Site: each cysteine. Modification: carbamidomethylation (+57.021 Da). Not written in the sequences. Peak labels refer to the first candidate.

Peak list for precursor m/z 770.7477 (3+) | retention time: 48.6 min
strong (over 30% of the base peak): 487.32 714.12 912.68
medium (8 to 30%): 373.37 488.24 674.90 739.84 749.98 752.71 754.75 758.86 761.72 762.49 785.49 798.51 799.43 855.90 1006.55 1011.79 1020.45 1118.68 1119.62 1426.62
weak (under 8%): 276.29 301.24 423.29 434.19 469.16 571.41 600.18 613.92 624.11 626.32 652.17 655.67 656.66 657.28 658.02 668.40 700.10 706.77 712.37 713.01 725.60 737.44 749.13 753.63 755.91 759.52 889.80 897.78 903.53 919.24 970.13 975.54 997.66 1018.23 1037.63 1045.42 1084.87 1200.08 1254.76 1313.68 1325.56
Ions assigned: 276.29 -> y(2)+, 373.37 -> y(3)+, 487.32 -> y(4)+, 488.24 -> y(4)+ isotope, 571.41 -> b(6)+, 714.12 -> b(15)++, 725.60 -> b(8)+, 754.75 -> b(16)-H2O++, 785.49 -> y(7)+, 798.51 -> a(9)+, 855.90 -> b(18)++, 903.53 -> b(19)-H2O++, 912.68 -> b(19)++, 997.66 -> y(9)+, 1018.23 -> b(21)++, 1020.45 -> y(20)++, 1313.68 -> b(14)+, 1426.62 -> b(15)+
First choice: TGLPTTGPTASTDLIVANINPTR
Est. probability: 99%
Competing matches: -
Mods: none
Chemical formula: C99H168N28O35
Calculated monoisotopic mass: 2309.2227 Da
Bonds covered: 10 of 22
Precursor neutral mass: 2309.221 Da
Order taken from the database: T1-L3, P4-T6, G7-P8, T9-L14, A17-N18, T22-R23

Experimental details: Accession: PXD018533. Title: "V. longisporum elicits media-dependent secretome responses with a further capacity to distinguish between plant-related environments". Taxon: Verticillium longisporum. Experimental condition: strain: Vl43; material: culture supernatant (exoproteome); medium: simulated xylem medium; time: 4 days in test medium after 4 days pre-culture. The protease used was trypsin. The measurements used LTQ Orbitrap Velos as the mass spectrometer and CID for fragmentation. The fragment scans are low resolution (about ±0.5 m/z).